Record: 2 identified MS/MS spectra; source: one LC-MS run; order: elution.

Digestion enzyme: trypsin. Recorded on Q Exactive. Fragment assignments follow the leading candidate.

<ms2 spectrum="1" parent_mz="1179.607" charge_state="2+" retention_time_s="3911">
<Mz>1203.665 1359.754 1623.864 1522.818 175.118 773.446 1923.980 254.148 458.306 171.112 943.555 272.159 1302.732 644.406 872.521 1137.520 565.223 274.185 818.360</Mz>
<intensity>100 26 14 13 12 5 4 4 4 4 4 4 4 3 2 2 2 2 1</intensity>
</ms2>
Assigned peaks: 171.112 = b2, 175.118 = y1, 254.148 = b3-H2O, 272.159 = b3, 274.185 = y2, 458.306 = y4, 644.406 = y6, 773.446 = y7, 818.360 = b8-H2O, 872.521 = y8, 943.555 = y9, 1137.520 = b11-H2O, 1203.665 = y11, 1302.732 = y12, 1359.754 = y13, 1522.818 = y14, 1623.864 = y15, 1923.980 = y18
Best candidate: AVTYN[+0.9840]GQTYGVPYAVESVALVR
Assignment confidence: 85%
Also possible: none found
Intensity explained: 99%; Bond coverage: 15 of 21; Observed mass: 2357.199 Da

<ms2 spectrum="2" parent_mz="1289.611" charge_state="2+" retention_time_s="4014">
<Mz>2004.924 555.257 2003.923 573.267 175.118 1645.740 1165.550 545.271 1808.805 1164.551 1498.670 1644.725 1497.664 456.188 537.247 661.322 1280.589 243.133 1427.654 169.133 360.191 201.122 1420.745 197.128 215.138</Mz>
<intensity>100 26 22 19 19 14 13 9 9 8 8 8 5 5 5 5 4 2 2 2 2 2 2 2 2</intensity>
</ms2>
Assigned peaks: 175.118 = y1, 360.191 = PVY internal, 456.188 = b5-H2O, 545.271 = a6, 555.257 = b6-H2O, 573.267 = b6, 661.322 = y6, 1164.551 = y11, 1165.550 = y11 13C, 1497.664 = y14, 1498.670 = y14 13C, 2003.923 = y18, 2004.924 = y18 13C
Best candidate: TSGPMVPVYFAFDSSSIEGEQTAR via the M+2 peak
Assignment confidence: 90%
Also possible: none found
Intensity explained: 81%; Bond coverage: 5 of 23; Observed mass: 2577.207 Da (M+2 peak)